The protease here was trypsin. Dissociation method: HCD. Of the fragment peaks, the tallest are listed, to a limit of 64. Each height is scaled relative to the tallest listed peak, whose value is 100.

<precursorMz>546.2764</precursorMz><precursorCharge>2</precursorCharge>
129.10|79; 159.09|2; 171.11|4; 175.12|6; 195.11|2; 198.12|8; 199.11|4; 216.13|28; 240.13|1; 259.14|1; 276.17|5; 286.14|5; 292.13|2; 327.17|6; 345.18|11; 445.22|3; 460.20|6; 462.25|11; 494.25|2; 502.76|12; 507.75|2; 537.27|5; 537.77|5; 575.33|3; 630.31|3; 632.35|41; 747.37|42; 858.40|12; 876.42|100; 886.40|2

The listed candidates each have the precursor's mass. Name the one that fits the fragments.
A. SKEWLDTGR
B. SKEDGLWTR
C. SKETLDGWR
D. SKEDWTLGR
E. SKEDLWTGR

Option: B; peptide: SKEDGLWTR. The b and y ion matches total 6 for A, 12 for B, 6 for C, 8 for D and 8 for E.

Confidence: near certain
Assignments: 159.09 -> immonium W | 171.11 -> int(GL) | 175.12 -> y1 | 198.12 -> b2-H2O | 199.11 -> b2-NH3 | 216.13 -> b2 | 259.14 -> y2-NH3 | 276.17 -> y2 | 286.14 -> int(DGL) | 327.17 -> b3-H2O | 345.18 -> b3 | 445.22 -> y3-NH3 | 460.20 -> b4 | 462.25 -> y3 | 494.25 -> y8-NH3++ | 502.76 -> y8++ | 537.27 -> precursor-H2O++ | 537.77 -> precursor-H2O++ isotope | 575.33 -> y4 | 630.31 -> b6 | 632.35 -> y5 | 747.37 -> y6 | 858.40 -> y7-H2O | 876.42 -> y7